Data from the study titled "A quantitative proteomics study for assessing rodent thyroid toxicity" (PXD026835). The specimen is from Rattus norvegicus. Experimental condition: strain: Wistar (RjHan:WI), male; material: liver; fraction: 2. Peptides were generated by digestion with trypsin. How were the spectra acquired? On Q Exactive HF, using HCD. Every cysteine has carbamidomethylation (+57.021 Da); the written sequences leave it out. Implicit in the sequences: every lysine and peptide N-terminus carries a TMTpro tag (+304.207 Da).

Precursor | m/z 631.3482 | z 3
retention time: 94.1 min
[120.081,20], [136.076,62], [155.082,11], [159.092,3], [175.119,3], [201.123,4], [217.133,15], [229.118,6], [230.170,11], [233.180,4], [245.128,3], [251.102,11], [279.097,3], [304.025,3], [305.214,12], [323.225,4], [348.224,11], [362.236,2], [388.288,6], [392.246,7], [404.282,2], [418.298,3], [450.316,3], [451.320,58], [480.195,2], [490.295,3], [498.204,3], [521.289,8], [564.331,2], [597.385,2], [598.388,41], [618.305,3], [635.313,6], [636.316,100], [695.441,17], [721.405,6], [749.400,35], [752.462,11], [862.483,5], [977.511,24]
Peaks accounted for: 451.320 y1+ | 598.388 y2+ | 695.441 y3+ | 348.224 y3++ | 752.462 y4+ | 392.246 b1+ | 521.289 b2+ | 636.316 b3+ | 749.400 b4+ | 862.483 b5+ | 977.511 b6+ | 618.305 b3-H2O+ | 721.405 a4+ | 155.082 int GP | 201.123 int DI-CO | 217.133 int PF-CO | 229.118 int DI | 245.128 int PF | 251.102 int DY-CO | 279.097 int DY | 120.081 imm. F | 136.076 imm. Y | 305.214 whole tag
Best hit: SEDILDYGPFK
Probability: 0.99
PTMs: only the fixed ones
Chemical formula: C75[13C]14H136N14[15N]4O26
Calculated monoisotopic mass: 1891.0224 Da
Explained intensity: 88%
Cleavages seen: 10 of 10
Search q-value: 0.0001
Residues whose order the peaks leave open: none